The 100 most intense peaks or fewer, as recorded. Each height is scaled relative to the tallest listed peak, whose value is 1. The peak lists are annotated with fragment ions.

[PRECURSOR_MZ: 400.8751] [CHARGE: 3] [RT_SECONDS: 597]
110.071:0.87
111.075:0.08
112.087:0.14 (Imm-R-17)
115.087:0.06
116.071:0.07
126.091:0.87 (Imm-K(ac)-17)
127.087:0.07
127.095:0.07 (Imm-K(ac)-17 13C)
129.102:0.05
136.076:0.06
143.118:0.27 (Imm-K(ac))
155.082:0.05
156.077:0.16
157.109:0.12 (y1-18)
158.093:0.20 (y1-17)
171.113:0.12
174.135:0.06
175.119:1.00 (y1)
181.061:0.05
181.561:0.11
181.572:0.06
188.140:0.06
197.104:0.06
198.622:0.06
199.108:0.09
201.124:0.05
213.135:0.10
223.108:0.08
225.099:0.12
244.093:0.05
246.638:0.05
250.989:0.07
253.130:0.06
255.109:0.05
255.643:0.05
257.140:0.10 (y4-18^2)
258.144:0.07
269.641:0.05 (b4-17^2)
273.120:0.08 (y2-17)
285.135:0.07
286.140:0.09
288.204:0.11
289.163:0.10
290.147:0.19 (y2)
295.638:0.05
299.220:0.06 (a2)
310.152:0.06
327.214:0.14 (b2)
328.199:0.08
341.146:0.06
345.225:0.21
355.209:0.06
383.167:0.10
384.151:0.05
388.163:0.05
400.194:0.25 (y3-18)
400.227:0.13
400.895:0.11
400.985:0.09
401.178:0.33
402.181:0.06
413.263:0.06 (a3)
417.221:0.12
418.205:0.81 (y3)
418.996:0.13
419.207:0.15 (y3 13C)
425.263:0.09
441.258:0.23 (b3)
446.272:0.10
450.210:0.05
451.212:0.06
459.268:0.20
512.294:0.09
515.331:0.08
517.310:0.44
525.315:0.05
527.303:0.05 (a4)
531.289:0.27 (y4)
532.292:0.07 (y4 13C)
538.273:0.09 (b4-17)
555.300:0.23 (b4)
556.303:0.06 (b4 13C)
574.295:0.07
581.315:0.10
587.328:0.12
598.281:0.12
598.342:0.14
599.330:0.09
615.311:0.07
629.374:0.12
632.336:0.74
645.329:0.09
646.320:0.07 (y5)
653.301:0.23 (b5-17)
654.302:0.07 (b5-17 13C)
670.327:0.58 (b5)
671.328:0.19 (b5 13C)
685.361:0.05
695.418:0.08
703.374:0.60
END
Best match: RK[Acetyl]NNDIQDR
Assignment confidence: near certain
Calculated monoisotopic mass: 1199.6007 Da
Error: +2.3 ppm
Protein match: Lanosterol 14-alpha demethylase CYP51 (ERG11, P10614)

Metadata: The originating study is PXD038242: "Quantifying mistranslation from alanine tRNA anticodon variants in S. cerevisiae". The biological source of the sample is Saccharomyces cerevisiae. Experimental condition: material: cells; medium: medium lacking leucine and uracil. Digestion protease: trypsin. The instrument was Orbitrap Eclipse, and the fragmentation method was HCD.